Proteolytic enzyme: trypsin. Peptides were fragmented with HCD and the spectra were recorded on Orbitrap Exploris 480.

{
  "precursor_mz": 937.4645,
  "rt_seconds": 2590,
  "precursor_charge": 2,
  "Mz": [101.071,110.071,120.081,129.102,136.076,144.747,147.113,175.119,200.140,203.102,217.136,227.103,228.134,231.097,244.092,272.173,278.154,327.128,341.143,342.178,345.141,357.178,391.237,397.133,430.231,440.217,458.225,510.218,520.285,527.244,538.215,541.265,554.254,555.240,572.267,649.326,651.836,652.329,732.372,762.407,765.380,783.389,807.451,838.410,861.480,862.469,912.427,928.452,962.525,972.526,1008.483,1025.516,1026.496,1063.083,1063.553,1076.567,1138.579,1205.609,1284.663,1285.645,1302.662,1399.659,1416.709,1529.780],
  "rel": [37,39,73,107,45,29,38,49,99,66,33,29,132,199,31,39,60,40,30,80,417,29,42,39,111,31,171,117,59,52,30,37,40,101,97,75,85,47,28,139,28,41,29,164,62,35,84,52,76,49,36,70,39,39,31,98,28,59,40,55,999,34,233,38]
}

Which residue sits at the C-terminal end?
K = lysine.

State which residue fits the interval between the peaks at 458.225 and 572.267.
The step is 114.042; asparagine (N) has residue mass 114.043 and matches it.

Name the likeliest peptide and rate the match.
TENLNPENTVLEEIMK (high, 99%)

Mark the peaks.
  129.10 y1-H2O
  147.11 y1
  200.14 NL-CO internal
  203.10 a2
  227.10 PE internal
  228.13 NL internal
  231.10 b2
  244.09 EN internal
  278.15 y2
  327.13 b3-H2O
  341.14 NPE internal
  342.18 NLN internal
  345.14 b3
  357.18 ENL internal
  391.24 y3
  430.23 a4
  440.22 b4-H2O
  458.23 b4
  520.29 y4
  541.27 PENTV internal
  554.25 b5-H2O
  555.24 b5-NH3
  572.27 b5
  649.33 y5
  651.84 y11^2
  762.41 y6
  861.48 y7
  928.45 prec-H2O^2
  962.53 y8
  1076.57 y9
  1205.61 y10
  1284.66 y11-H2O
  1285.65 y11-NH3
  1302.66 y11
  1416.71 y12
  1529.78 y13

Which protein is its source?
ABC transporter related (Amuc_0996, B2UQT9), residues 389 to 404.

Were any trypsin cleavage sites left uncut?
Missed cleavages: none.

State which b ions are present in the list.
b2, b3, b4 and b5.

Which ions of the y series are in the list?
y1, y2, y3, y4, y5, y6, y7, y8, y9, y10, y11, y12 and y13.